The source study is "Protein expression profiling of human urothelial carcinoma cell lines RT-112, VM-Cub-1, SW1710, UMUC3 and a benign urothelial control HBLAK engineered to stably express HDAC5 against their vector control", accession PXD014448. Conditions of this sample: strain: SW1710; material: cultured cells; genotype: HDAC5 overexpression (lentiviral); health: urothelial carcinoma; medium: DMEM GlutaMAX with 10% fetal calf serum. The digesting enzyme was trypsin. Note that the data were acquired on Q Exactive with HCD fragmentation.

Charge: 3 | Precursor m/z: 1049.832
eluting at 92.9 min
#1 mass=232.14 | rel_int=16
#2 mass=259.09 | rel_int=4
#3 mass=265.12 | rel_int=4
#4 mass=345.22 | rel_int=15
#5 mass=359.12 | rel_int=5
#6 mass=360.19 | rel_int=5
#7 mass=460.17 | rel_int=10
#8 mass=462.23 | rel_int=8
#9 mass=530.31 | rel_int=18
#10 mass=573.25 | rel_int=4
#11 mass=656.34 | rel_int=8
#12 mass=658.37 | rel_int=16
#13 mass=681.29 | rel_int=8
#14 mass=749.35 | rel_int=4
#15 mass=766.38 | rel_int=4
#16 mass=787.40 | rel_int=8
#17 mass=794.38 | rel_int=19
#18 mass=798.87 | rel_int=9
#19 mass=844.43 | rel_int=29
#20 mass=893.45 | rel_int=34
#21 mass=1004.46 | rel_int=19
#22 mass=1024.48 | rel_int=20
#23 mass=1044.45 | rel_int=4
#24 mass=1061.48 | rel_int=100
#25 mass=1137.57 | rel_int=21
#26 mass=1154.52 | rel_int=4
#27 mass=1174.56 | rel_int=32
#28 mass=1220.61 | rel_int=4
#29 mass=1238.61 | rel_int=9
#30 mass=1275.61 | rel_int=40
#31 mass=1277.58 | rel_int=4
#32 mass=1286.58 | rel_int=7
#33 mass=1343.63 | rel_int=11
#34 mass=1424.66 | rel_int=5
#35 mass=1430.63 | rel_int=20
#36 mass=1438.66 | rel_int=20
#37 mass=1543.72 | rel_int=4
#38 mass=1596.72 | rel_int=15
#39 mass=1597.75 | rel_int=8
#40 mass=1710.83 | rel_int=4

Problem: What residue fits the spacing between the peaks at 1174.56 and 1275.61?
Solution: The interval measures 101.05 and matches threonine (T), residue mass 101.05.

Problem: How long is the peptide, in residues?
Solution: 30 residues long.

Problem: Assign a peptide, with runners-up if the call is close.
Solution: VASGNDHLVMLTADGDLYTLGC[+57.0215]GEQGQLGR [99%]

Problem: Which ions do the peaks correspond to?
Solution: 232.14 (y2+) | 265.12 (YT internal) | 345.22 (y3+) | 359.12 (ADGD internal) | 530.31 (y5+) | 658.37 (y6+) | 681.29 (b7+) | 766.38 (a8+) | 787.40 (y7+) | 794.38 (b8+) | 798.87 (b16++) | 844.43 (y8+) | 893.45 (b9+) | 1004.46 (y9+) | 1024.48 (b10+) | 1044.45 (y10-NH3+) | 1061.48 (y10+) | 1137.57 (b11+) | 1174.56 (y11+) | 1220.61 (b12-H2O+) | 1238.61 (b12+) | 1275.61 (y12+) | 1424.66 (b14+) | 1438.66 (y13+) | 1596.72 (b16+)